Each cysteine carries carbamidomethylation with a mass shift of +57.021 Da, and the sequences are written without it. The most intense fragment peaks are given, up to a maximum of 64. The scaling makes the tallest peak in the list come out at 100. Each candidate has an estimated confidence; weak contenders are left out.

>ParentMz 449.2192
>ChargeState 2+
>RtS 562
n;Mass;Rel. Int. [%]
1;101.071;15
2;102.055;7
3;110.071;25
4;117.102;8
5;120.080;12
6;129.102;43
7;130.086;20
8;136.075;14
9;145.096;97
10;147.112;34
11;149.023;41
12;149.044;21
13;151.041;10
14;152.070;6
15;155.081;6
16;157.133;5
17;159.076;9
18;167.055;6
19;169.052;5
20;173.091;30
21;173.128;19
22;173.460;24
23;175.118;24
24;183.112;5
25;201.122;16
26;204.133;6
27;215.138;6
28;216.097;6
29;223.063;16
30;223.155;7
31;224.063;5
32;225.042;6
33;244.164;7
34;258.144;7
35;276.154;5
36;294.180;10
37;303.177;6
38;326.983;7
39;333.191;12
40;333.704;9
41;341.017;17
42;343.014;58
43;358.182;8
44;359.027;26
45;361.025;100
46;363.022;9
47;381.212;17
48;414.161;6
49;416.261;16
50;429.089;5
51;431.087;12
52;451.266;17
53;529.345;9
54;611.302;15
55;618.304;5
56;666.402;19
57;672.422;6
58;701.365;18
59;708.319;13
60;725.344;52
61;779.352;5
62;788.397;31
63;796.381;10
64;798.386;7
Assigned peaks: a(2) = 145.096, y(6) = 725.344, y(1)-H2O = 129.102, y(1) = 147.112, b(2) = 173.091, y(1)-NH3 = 130.086, y(3) = 381.212, y(5) = 611.302, y(6)-NH3 = 708.319, Imm-F = 120.080, y(2) = 294.180, y(7) = 796.381, Imm-E = 102.055, b(2)-H2O = 155.081, y(7)-NH3 = 779.352
Peptide: TANTESFK, 0.99
Chemical formula: C38H60N10O15
Precursor error: -0.1 ppm
Explained intensity: 34%
Backbone bonds with an ion: 6 of 7
Neutral mass: 896.424 Da
Residues whose order the peaks leave open: T4-E5

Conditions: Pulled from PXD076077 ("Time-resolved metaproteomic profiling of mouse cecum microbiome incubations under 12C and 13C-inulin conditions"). Digest: trypsin. These are HCD spectra acquired on Orbitrap Fusion.